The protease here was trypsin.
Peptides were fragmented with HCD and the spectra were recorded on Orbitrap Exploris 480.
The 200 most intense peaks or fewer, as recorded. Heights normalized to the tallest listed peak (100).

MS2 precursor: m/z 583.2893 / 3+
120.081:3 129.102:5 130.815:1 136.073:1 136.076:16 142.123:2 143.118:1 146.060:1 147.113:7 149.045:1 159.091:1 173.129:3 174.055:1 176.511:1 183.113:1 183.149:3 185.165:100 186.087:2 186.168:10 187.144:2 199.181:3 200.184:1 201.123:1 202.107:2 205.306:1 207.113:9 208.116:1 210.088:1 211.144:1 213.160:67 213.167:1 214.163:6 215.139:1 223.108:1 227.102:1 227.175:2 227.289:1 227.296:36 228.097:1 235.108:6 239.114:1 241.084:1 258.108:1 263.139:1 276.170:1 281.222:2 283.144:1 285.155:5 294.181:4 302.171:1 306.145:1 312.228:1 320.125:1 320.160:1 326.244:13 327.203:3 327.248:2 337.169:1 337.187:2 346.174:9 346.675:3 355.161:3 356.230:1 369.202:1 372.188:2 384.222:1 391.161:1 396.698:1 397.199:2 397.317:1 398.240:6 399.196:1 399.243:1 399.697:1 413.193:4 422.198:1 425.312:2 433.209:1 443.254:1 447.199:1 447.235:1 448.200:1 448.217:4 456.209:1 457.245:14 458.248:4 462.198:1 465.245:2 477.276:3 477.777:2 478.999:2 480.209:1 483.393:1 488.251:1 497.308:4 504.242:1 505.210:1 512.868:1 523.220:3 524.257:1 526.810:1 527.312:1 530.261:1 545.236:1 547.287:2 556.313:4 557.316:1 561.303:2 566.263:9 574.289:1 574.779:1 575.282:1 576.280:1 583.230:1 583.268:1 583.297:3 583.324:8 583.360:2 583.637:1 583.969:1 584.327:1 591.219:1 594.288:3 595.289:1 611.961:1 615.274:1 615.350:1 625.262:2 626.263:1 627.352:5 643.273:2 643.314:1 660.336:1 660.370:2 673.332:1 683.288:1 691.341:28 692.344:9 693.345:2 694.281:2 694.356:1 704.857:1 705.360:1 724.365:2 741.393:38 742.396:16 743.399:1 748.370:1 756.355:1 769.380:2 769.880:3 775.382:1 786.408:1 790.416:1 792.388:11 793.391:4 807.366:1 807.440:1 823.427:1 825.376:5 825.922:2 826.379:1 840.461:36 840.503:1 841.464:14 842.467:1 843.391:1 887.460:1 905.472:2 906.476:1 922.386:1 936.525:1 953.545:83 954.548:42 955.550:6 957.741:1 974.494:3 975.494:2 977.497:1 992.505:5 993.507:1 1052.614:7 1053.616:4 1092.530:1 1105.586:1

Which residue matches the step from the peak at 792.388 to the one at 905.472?
The interval measures 113.084 and matches leucine or isoleucine (L/I), residue mass 113.084.

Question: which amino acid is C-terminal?
It is lysine (K).

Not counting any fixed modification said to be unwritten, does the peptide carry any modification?
Yes. Modification list: oxidation to kynurenine on W14.

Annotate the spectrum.
147.113 y1+ +K, 337.187 y2+ +W(kyn), 465.245 y3+ +Q, 594.288 y4+ +E, 691.341 y5+ +P, 346.174 y5++, 792.388 y6+ +T, 396.698 y6++, 905.472 y7+ +L, 992.505 y8+ +S, 1105.586 y9+ +L, 235.108 b2+ +YA, 306.145 b3+ +A, 480.209 b5+ +SS, 643.273 b6+ +Y, 756.355 b7+ +L, 843.391 b8+ +S, 129.102 y1-H2O+, 320.160 y2-NH3+, 447.235 y3-H2O+, 448.217 y3-NH3+, 576.280 y4-H2O+, 673.332 y5-H2O+, 337.169 y5-H2O++, 887.460 y7-H2O+, 974.494 y8-H2O+, 748.370 y13-H2O++, 462.198 b5-H2O+, 625.262 b6-H2O+, 825.376 b8-H2O+, 207.113 a2+, 615.274 a6+, 136.076 imm Y, 159.091 imm W, 208.116 a2+ M+1, 346.675 y5++ M+1, 595.289 y4+ M+1, 626.263 b6-H2O+ M+1, 692.344 y5+ M+1, 693.345 y5+ M+2, 793.391 y6+ M+1, 826.379 b8-H2O+ M+1, 906.476 y7+ M+1, 975.494 y8-H2O+ M+1, 993.507 y8+ M+1

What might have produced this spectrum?
1. YAASSYLSLTPEQW(kyn)K	90%

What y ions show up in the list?
y1, y2, y3, y4, y5, y6, y7, y8 and y9.

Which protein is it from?
Immunoglobulin lambda-1 light chain (P0DOX8), residues 176 to 190 (other genes whose proteins hold it: 6).

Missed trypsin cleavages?
No, none.

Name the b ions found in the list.
b2, b3, b5, b6, b7 and b8.